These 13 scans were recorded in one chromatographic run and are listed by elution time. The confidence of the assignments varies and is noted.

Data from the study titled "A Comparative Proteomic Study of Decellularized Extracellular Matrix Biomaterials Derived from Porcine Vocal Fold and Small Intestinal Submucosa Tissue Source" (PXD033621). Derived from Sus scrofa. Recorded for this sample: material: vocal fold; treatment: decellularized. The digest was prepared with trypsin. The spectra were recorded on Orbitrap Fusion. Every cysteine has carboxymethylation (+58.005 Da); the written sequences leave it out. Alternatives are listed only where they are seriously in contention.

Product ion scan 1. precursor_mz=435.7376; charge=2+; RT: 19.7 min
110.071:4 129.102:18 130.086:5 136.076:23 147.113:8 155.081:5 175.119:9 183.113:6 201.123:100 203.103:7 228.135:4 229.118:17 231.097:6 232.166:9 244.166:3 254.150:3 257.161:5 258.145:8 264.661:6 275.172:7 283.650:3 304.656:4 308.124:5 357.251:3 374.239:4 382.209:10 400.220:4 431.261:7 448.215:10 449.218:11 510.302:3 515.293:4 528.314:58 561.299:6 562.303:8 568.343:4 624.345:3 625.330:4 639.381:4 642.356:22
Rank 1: DLNPGVQK
Estimated probability: 0.99
Modifications: none
Molecular formula: C37H63N11O13
Cleavages seen: 6 of 7
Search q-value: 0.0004
Protein match: LIM and cysteine-rich domains protein 1 (LMCD1, Q5PXT2)
Organism: Sus scrofa
Fragment matches:
- y1, 147.113
- y2, 275.172
- y3, 374.239
- y4, 431.261
- y5, 528.314
- y5²⁺, 264.661
- y6, 642.356
- b2, 229.118
- y1-H2O, 129.102
- y1-NH3, 130.086
- y2-H2O, 257.161
- y2-NH3, 258.145
- y6-NH3, 625.330
- a2, 201.123
- int(PG), 155.081
- int(LN), 228.135
- int(PGV), 254.150
- int(LNPG), 382.209

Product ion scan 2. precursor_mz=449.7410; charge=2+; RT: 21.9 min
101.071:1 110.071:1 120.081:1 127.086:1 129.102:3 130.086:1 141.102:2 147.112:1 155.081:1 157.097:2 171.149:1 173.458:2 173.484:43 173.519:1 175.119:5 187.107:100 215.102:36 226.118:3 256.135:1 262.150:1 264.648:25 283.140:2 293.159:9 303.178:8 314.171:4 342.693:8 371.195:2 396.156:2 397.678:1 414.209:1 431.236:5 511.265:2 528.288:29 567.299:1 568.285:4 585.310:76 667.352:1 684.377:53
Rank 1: DVVTHATR
Estimated probability: 0.75
Fragment matches:
- y1, 175.119
- y5, 585.310
- y5²⁺, 293.159
- y6, 684.377
- y6²⁺, 342.693
- b2, 215.102
- b3, 314.171
- y5-H2O, 567.299
- y5-NH3, 568.285
- y6-NH3, 667.352
- a2, 187.107
- Imm-H, 110.071

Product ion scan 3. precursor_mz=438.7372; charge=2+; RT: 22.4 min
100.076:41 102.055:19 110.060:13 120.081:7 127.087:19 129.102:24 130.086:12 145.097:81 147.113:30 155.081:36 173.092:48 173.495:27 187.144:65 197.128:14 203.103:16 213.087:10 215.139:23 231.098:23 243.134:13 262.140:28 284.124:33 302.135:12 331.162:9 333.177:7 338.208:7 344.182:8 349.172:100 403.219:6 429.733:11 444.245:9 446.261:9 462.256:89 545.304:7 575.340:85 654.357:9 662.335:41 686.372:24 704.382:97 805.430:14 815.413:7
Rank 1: ATEILSDK
Estimated probability: 0.99
Modifications: none
Molecular formula: C37H65N9O15
Cleavages seen: 7 of 7
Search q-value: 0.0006
Fragment matches:
- y1, 147.113
- y2, 262.140
- y3, 349.172
- y4, 462.256
- y5, 575.340
- y6, 704.382
- y7, 805.430
- y7²⁺, 403.219
- b2, 173.092
- b3, 302.135
- y1-H2O, 129.102
- y1-NH3, 130.086
- y3-H2O, 331.162
- y4-H2O, 444.245
- y6-H2O, 686.372
- y6-NH3²⁺, 344.182
- b2-H2O, 155.081
- b3-H2O, 284.124
- a2, 145.097
- precursor-H2O²⁺, 429.733
- int(TE-CO), 203.103
- int(TE-H2O), 213.087
- int(EI-CO), 215.139
- int(TE), 231.098
- int(EI), 243.134
- Imm-E, 102.055

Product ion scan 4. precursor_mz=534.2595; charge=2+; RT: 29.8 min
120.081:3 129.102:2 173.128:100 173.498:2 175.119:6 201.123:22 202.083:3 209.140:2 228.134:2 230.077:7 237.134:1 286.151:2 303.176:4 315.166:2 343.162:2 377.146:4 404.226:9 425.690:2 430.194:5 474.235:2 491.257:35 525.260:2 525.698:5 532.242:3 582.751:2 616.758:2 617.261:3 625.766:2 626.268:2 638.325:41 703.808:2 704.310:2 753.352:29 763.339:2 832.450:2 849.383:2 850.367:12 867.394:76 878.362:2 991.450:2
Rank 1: SLNDFSTQR
Estimated probability: 0.99
Modifications: none
Molecular formula: C44H70N14O17
Cleavages seen: 7 of 8
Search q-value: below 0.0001
Fragment matches:
- y1, 175.119
- y2, 303.176
- y3, 404.226
- y4, 491.257
- y5, 638.325
- y6, 753.352
- y7, 867.394
- b2, 201.123
- b3, 315.166
- b4, 430.194
- y2-NH3, 286.151
- y4-NH3, 474.235
- y7-H2O, 849.383
- y7-NH3, 850.367
- y7-NH3²⁺, 425.690
- a2, 173.128
- int(ND-CO), 202.083
- int(LN), 228.134
- int(ND), 230.077
- int(LND), 343.162
- int(NDF), 377.146
- Imm-F, 120.081

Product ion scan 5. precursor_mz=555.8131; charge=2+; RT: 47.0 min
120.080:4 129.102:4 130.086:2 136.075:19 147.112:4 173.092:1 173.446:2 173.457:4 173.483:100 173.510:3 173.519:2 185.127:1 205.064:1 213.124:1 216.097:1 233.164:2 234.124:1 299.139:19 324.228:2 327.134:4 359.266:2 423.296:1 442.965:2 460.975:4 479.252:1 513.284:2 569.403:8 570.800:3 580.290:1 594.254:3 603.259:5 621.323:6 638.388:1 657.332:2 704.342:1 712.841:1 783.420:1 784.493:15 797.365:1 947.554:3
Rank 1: YYSQPILVK
Estimated probability: 0.99
Modifications: none
Molecular formula: C54H83N11O14
Cleavages seen: 5 of 8
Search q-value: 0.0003
Fragment matches:
- y1, 147.112
- y3, 359.266
- y5, 569.403
- y7, 784.493
- y8, 947.554
- b2, 327.134
- y1-H2O, 129.102
- y1-NH3, 130.086
- a2, 299.139
- int(PIL), 324.228
- int(PILV), 423.296
- Imm-Y, 136.075

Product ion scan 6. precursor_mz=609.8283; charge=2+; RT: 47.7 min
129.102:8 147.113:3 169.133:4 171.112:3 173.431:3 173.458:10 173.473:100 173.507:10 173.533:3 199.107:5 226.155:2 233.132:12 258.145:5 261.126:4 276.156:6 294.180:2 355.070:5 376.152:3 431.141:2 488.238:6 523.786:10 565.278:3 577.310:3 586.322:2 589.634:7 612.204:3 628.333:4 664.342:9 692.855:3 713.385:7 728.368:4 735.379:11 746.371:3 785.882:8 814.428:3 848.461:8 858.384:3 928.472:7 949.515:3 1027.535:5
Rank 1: ATPTLASSPAFR
Estimated probability: 0.90
Modifications: none
Molecular formula: C54H87N15O17
Cleavages seen: 6 of 11
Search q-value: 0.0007
Fragment matches:
- y5, 577.310
- y6, 664.342
- y7, 735.379
- y8, 848.461
- y9, 949.515
- y10²⁺, 523.786

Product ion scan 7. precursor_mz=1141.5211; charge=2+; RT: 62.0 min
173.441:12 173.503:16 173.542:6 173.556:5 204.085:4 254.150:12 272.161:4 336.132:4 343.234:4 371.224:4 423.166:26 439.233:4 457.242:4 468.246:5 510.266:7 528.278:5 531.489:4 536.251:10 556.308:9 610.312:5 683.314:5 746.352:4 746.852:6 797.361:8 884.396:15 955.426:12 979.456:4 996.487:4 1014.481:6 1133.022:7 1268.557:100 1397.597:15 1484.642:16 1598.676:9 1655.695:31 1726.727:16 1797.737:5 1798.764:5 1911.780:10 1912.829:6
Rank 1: VTAVNAAGNSEPSEASNFISCR
Estimated probability: 0.99
Modifications: only the fixed ones
Molecular formula: C93H148N28O37S
Cleavages seen: 15 of 21
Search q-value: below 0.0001
Fragment matches:
- y2, 336.132
- y3, 423.166
- y4, 536.251
- y5, 683.314
- y6, 797.361
- y7, 884.396
- y8, 955.426
- y11, 1268.557
- y12, 1397.597
- y13, 1484.642
- y14, 1598.676
- y15, 1655.695
- y16, 1726.727
- b3, 272.161
- b4, 371.224
- b6, 556.308
- b11, 1014.481
- b3-H2O, 254.150
- b5-NH3, 468.246
- b7-NH3, 610.312
- b11-H2O, 996.487
- a4, 343.234
- precursor-NH3²⁺, 1133.022

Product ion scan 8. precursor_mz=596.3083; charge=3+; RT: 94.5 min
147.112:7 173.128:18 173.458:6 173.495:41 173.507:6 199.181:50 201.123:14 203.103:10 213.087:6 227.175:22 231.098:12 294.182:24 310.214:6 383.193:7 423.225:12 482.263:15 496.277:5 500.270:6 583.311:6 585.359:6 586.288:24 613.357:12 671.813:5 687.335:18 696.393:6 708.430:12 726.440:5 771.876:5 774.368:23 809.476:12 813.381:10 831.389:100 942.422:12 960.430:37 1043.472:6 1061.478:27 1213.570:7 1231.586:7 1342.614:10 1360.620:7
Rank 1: ILTVEGLTEGSTYEFK
Estimated probability: 0.99
Modifications: none
Molecular formula: C81H127N17O28
Cleavages seen: 13 of 15
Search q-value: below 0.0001
Fragment matches:
- y1, 147.112
- y2, 294.182
- y3, 423.225
- y4, 586.288
- y5, 687.335
- y6, 774.368
- y7, 831.389
- y8, 960.430
- y9, 1061.478
- y11, 1231.586
- y12, 1360.620
- b2, 227.175
- b6, 613.357
- b7, 726.440
- y7-H2O, 813.381
- y8-H2O, 942.422
- y9-H2O, 1043.472
- y11-H2O, 1213.570
- y12-H2O, 1342.614
- y12-H2O²⁺, 671.813
- y14-H2O²⁺, 771.876
- b3-H2O, 310.214
- b7-H2O, 708.430
- b8-H2O, 809.476
- a2, 199.181
- a6, 585.359
- int(TV-CO), 173.128
- int(TV), 201.123
- int(TE-CO), 203.103
- int(TE-H2O), 213.087
- int(TE), 231.098

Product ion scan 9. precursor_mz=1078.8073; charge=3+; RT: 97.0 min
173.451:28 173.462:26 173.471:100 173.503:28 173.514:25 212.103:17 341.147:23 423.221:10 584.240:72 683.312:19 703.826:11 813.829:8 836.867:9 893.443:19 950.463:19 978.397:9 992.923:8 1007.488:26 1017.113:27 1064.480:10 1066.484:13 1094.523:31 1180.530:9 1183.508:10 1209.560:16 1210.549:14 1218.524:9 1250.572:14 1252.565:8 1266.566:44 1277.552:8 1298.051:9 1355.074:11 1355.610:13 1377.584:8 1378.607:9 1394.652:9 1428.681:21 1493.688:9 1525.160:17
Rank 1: VSPNELCAGHLAGGIDSCQGDSGGPLVCFEK
Estimated probability: 0.90
Modifications: only the fixed ones
Molecular formula: C134H208N36O51S3
Cleavages seen: 12 of 30
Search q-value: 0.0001
Fragment matches:
- y3, 423.221
- y4, 584.240
- y5, 683.312
- y7, 893.443
- y8, 950.463
- y9, 1007.488
- y10, 1094.523
- y11, 1209.560
- y12, 1266.566
- y13, 1394.652
- y19²⁺, 992.923
- y25²⁺, 1298.051
- b12, 1250.572
- y13-NH3, 1377.584
- int(GGP), 212.103
- int(PNE), 341.147

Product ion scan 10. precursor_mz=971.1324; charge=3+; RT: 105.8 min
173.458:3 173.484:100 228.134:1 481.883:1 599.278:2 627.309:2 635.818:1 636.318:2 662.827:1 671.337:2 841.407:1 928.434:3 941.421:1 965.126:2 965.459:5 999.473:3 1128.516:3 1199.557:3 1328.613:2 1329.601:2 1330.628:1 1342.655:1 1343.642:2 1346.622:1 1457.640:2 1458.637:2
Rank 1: QVEQEKSEIQAALEEAEASLEHEEGK
Estimated probability: 0.90
Modifications: none
Molecular formula: C121H195N33O50
Cleavages seen: 10 of 25
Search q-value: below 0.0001
Fragment matches:
- y5, 599.278
- y7, 841.407
- y8, 928.434
- y9, 999.473
- y10, 1128.516
- y11, 1199.557
- y13, 1457.640
- b2, 228.134
- b11²⁺, 635.818
- b12²⁺, 671.337
- b8-NH3, 941.421
- b11-NH3²⁺, 627.309
- b12-NH3²⁺, 662.827
- precursor-H2O³⁺, 965.126
- precursor-NH3³⁺, 965.459
- b11²⁺ 13C, 636.318
- y13 13C, 1458.637

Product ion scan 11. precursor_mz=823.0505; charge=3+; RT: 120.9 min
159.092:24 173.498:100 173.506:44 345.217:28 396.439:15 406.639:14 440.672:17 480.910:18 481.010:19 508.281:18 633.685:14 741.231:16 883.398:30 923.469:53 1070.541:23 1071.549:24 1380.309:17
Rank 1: QWQPDVEWAEQFGGAVMYPTK
Estimated probability: 0.90
Modifications: none
Molecular formula: C114H159N27O33S
Cleavages seen: 5 of 20
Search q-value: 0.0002
Fragment matches:
- y3, 345.217
- y4, 508.281
- y9, 923.469
- y10, 1070.541
- b7, 883.398
- Imm-W, 159.092
- y10 13C, 1071.549

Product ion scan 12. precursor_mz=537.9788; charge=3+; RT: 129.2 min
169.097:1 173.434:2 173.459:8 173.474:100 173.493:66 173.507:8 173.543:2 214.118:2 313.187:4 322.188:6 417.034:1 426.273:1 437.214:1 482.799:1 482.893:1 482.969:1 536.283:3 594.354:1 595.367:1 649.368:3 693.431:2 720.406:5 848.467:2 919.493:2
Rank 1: VNVIPAVAQAIVDFR
Estimated probability: 0.90
Modifications: none
Molecular formula: C74H122N20O20
Cleavages seen: 11 of 14
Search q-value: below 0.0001
Fragment matches:
- y2, 322.188
- y3, 437.214
- y4, 536.283
- y5, 649.368
- y6, 720.406
- y7, 848.467
- y8, 919.493
- b2, 214.118
- b3, 313.187
- b4, 426.273
- b6, 594.354
- b7, 693.431

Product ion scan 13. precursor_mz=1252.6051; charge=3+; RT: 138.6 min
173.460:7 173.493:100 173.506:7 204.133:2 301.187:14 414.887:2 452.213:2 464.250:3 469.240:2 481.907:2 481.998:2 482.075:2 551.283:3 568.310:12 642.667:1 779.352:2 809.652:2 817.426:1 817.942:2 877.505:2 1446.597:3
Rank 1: NPSGLVPVLENSQGQLIYESAITCEYLDEAYPGK
Estimated probability: 0.60
Fragment matches:
- y2, 204.133
- y3, 301.187
- y4, 464.250
- y7, 779.352
- y12, 1446.597
- b5, 469.240
- b6, 568.310
- b9, 877.505
- b5-NH3, 452.213
- b6-NH3, 551.283